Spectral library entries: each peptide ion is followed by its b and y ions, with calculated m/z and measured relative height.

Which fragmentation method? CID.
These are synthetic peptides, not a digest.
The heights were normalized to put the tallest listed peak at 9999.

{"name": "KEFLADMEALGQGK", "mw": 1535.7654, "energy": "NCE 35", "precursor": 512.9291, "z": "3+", "peaks": {"204.134": [400, "y2"],"251.653": [500, "y5 2+"],"258.145": [200, "b2"],"287.171": [600, "y6 2+"],"332.193": [500, "y3"],"351.693": [200, "y7 2+"],"389.214": [9999, "y4"],"405.213": [200, "b3"],"417.213": [600, "y8 2+"],"418.205": [400, "b7 2+"],"474.726": [400, "y9 2+"],"482.726": [3200, "b8 2+"],"502.298": [3200, "y5"],"518.297": [700, "b4"],"566.787": [200, "y11 2+"],"573.336": [2900, "y6"],"574.786": [8700, "b10 2+"],"589.334": [800, "b5"],"603.297": [600, "b11 2+"],"640.321": [100, "y12 2+"],"667.326": [1300, "b12 2+"],"695.837": [300, "b13 2+"],"702.378": [900, "y7"],"704.361": [1200, "b6"],"835.402": [500, "b7"],"964.444": [600, "b8"],"1035.482": [900, "b9"]}}

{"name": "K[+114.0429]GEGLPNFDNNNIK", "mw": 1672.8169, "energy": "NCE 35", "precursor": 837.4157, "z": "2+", "peaks": {"300.167": [300, "b2"],"374.240": [100, "y3"],"405.709": [300, "b7 2+"],"429.209": [600, "b3"],"486.231": [300, "b4"],"488.283": [100, "y4"],"599.315": [5600, "b5"],"602.326": [1000, "y5"],"650.799": [600, "b11 2+"],"696.367": [200, "b6"],"707.821": [200, "b12 2+"],"717.353": [800, "y6"],"764.363": [400, "b13 2+"],"810.410": [500, "b7"],"864.421": [500, "y7"],"957.479": [400, "b8"],"978.464": [400, "y8"],"1072.506": [900, "b9"],"1075.517": [9999, "y9"],"1186.549": [100, "b10"],"1188.601": [400, "y10"],"1245.622": [1200, "y11"],"1300.592": [300, "b11"],"1374.665": [400, "y12"],"1414.635": [100, "b12"],"1431.686": [200, "y13"],"1527.719": [300, "b13"]}}

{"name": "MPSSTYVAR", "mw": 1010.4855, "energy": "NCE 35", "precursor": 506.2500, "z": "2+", "peaks": {"175.119": [200, "y1"],"229.101": [900, "b2"],"246.156": [300, "y2"],"316.133": [500, "b3"],"345.224": [400, "y3"],"403.165": [200, "b4"],"440.730": [9999, "y8 2+"],"609.336": [1000, "y5"],"696.367": [900, "y6"],"766.344": [400, "b7"],"783.400": [3200, "y7"],"880.452": [3300, "y8"]}}

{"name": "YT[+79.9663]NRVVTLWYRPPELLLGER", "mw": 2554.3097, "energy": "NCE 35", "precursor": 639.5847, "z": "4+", "peaks": {"237.637": [300, "y4 2+"],"294.179": [100, "y5 2+"],"304.162": [100, "y2"],"308.118": [300, "b4 2+"],"350.721": [100, "y6 2+"],"357.652": [100, "b5 2+"],"361.183": [2600, "y3"],"407.186": [400, "b6 2+"],"415.243": [200, "y7 2+"],"448.254": [200, "y11 3+"],"457.710": [600, "b7 2+"],"459.128": [100, "b3"],"474.267": [2700, "y4"],"510.281": [1800, "y12 3+"],"511.585": [900, "b11 3+"],"512.295": [500, "y9 2+"],"514.252": [1000, "b8 2+"],"543.936": [400, "b12 3+"],"547.975": [1300, "y13 3+"],"576.287": [800, "b13 3+"],"581.658": [1000, "y14 3+"],"587.351": [1200, "y5"],"590.346": [1400, "y10 2+"],"607.292": [3601, "b9 2+"],"615.229": [8798, "b4"],"619.301": [900, "b14 3+"],"647.703": [200, "y16 3+"],"656.996": [1100, "b15 3+"],"671.878": [6298, "y11 2+"],"688.824": [400, "b10 2+"],"694.691": [900, "b16 3+"],"699.737": [300, "y17 3+"],"700.435": [400, "y6"],"714.297": [600, "b5"],"732.385": [600, "b17 3+"],"737.751": [800, "y18 3+"],"751.392": [200, "b18 3+"],"764.917": [9999, "y12 2+"],"766.874": [900, "b11 2+"],"794.407": [100, "b19 3+"],"798.089": [200, "y19 3+"],"813.365": [1100, "b6"],"815.401": [200, "b12 2+"],"821.459": [2900, "y13 2+"],"829.478": [400, "y7"],"863.927": [300, "b13 2+"],"871.983": [4499, "y14 2+"],"914.413": [700, "b7"],"921.517": [500, "y15 2+"],"928.448": [1600, "b14 2+"],"984.990": [3401, "b15 2+"],"1027.497": [800, "b8"],"1041.532": [1800, "b16 2+"]}}

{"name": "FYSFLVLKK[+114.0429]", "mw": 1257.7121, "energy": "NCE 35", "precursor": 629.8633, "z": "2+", "peaks": {"261.156": [300, "y1"],"311.139": [2300, "b2"],"389.251": [3000, "y2"],"398.171": [1400, "b3"],"474.797": [1000, "y7 2+"],"499.789": [300, "b8 2+"],"502.335": [5898, "y3"],"545.239": [200, "b4"],"556.329": [1000, "y8 2+"],"601.403": [8500, "y4"],"658.324": [900, "b5"],"714.487": [5097, "y5"],"757.392": [1700, "b6"],"861.556": [2900, "y6"],"870.476": [1000, "b7"],"948.588": [9999, "y7"],"998.571": [100, "b8"],"1111.651": [500, "y8"]}}

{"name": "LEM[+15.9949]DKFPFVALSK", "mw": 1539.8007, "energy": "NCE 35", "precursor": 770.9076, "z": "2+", "peaks": {"234.145": [500, "y2"],"243.134": [300, "b2"],"347.229": [800, "y3"],"390.169": [500, "b3"],"418.266": [1800, "y4"],"454.766": [200, "y8 2+"],"505.196": [1500, "b4"],"512.744": [200, "b8 2+"],"517.334": [700, "y5"],"518.813": [400, "y9 2+"],"562.278": [400, "b9 2+"],"576.327": [200, "y10 2+"],"597.797": [1100, "b10 2+"],"633.291": [1100, "b5"],"649.844": [7099, "y11 2+"],"654.339": [200, "b11 2+"],"664.403": [500, "y6"],"697.855": [300, "b12 2+"],"714.366": [1200, "y12 2+"],"761.456": [9999, "y7"],"780.360": [1100, "b6"],"877.412": [200, "b7"],"908.524": [7201, "y8"],"1024.481": [600, "b8"],"1036.619": [2500, "y9"],"1123.549": [1400, "b9"],"1151.646": [1400, "y10"],"1194.586": [1300, "b10"],"1298.681": [300, "y11"],"1307.670": [1600, "b11"],"1394.702": [500, "b12"]}}

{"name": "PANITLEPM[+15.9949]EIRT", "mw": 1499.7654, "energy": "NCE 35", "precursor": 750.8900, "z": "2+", "peaks": {"276.167": [1025, "y2"],"283.140": [3332, "b3"],"381.694": [256, "y6 2+"],"389.251": [1410, "y3"],"396.224": [3076, "b4"],"497.272": [1794, "b5"],"502.758": [128, "y8 2+"],"518.293": [641, "y4"],"553.282": [513, "y9 2+"],"609.824": [897, "y10 2+"],"610.356": [2820, "b6"],"665.329": [513, "y5"],"666.845": [769, "y11 2+"],"702.364": [641, "y12 2+"],"739.398": [3589, "b7"],"762.381": [9999, "y6"],"836.451": [384, "b8"],"891.424": [6923, "y7"],"983.487": [256, "b9"],"1004.508": [3589, "y8"],"1105.556": [4870, "y9"],"1112.529": [384, "b10"],"1218.640": [384, "y10"],"1225.613": [256, "b11"],"1332.683": [256, "y11"]}}

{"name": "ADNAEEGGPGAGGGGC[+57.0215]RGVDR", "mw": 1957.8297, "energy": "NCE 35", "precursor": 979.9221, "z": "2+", "peaks": {"446.236": [300, "y4"],"608.286": [100, "y13 2+"],"636.797": [200, "y14 2+"],"665.307": [2500, "y15 2+"],"729.829": [1300, "y16 2+"],"794.350": [200, "y17 2+"],"829.869": [300, "y18 2+"],"886.890": [9999, "y19 2+"],"933.432": [100, "y9"],"1513.608": [300, "b17"],"1570.630": [100, "b18"],"1669.698": [100, "b19"],"1784.725": [2800, "b20"]}}

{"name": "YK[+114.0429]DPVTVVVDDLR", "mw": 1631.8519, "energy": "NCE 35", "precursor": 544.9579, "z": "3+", "peaks": {"175.119": [500, "y1"],"261.121": [200, "b3 2+"],"288.203": [1300, "y2"],"309.166": [300, "y5 2+"],"358.701": [1899, "y6 2+"],"359.182": [1200, "b5 2+"],"403.230": [900, "y3"],"406.208": [300, "b2"],"408.235": [1700, "y7 2+"],"409.706": [1000, "b6 2+"],"458.759": [1899, "y8 2+"],"459.240": [6098, "b7 2+"],"508.293": [9999, "y9 2+"],"518.257": [6000, "y4"],"521.235": [600, "b3"],"556.819": [100, "y10 2+"],"558.308": [2400, "b9 2+"],"614.333": [200, "y11 2+"],"615.822": [500, "b10 2+"],"617.325": [9501, "y5"],"618.288": [2600, "b4"],"673.335": [1000, "b11 2+"],"716.394": [3899, "y6"],"717.357": [3000, "b5"],"729.877": [800, "b12 2+"],"735.402": [100, "y12 2+"],"815.462": [400, "y7"],"818.404": [1400, "b6"],"916.510": [400, "y8"],"917.473": [2099, "b7"],"1016.541": [300, "b8"]}}

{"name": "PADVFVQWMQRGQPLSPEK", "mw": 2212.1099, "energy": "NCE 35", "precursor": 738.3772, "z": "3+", "peaks": {"284.124": [1200, "b3"],"373.208": [600, "y3"],"383.193": [800, "b4"],"460.240": [300, "y4"],"506.283": [400, "y9 2+"],"530.261": [600, "b5"],"570.312": [500, "y10 2+"],"629.329": [500, "b6"],"635.832": [800, "y11 2+"],"670.377": [2199, "y6"],"679.837": [500, "b11 2+"],"708.348": [400, "b12 2+"],"728.872": [700, "y12 2+"],"757.388": [300, "b7"],"772.377": [1500, "b13 2+"],"792.901": [2800, "y13 2+"],"798.436": [200, "y7"],"820.904": [300, "b14 2+"],"842.435": [4899, "y14 2+"],"855.457": [500, "y8"],"877.446": [100, "b15 2+"],"915.970": [9999, "y15 2+"],"920.962": [300, "b16 2+"],"943.467": [200, "b8"],"965.504": [2700, "y16 2+"],"1023.017": [9301, "y17 2+"],"1034.010": [200, "b18 2+"],"1058.536": [3798, "y18 2+"],"1074.508": [100, "b9"]}}